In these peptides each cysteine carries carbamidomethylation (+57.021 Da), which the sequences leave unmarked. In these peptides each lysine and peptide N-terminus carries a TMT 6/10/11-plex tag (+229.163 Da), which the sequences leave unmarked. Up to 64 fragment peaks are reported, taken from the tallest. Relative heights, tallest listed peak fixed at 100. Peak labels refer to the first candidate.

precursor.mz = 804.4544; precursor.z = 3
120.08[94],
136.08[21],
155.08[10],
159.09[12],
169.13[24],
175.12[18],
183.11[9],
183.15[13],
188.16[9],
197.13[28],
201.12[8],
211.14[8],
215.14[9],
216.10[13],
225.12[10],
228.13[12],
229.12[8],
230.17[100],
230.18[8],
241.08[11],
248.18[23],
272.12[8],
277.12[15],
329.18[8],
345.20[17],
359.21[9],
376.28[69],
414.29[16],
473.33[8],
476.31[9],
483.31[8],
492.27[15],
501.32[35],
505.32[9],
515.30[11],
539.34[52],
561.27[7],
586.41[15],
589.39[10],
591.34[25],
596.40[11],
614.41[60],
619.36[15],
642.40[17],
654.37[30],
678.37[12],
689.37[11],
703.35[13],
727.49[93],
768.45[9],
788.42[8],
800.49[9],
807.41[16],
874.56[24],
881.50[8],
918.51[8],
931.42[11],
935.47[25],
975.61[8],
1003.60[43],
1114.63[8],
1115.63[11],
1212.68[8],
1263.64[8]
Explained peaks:
  376.28 y1 +K
  539.34 y2 +Y
  654.37 y3 +D
  881.50 y5 +NL
  414.29 b2 +AL
  501.32 b3 +S
  614.41 b4 +I
  727.49 b5 +L
  874.56 b6 +F
  1003.60 b7 +E
  483.31 b3-H2O
  596.40 b4-H2O
  473.33 a3
  586.41 a4
  975.61 a7
  183.11 LS-H2O internal
  201.12 LS internal
  228.13 NL internal
  229.12 VE internal
  277.12 FE internal
  120.08 imm. F
  136.08 imm. Y
  230.17 cleaved tag
Proposed sequence: ALSILFEIGVEENLDYK, probability 99%
Modifications: only the fixed ones
Calculated monoisotopic mass: 2410.3401 Da
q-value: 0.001
Species: Rattus norvegicus
Precursor neutral mass: 2410.341 Da

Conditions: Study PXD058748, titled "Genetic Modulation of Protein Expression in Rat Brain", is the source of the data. The biological source of the sample is Rattus norvegicus. Sample conditions: material: whole brain. Cleaved with trypsin. The instrument was Orbitrap Fusion, and the fragmentation method was HCD.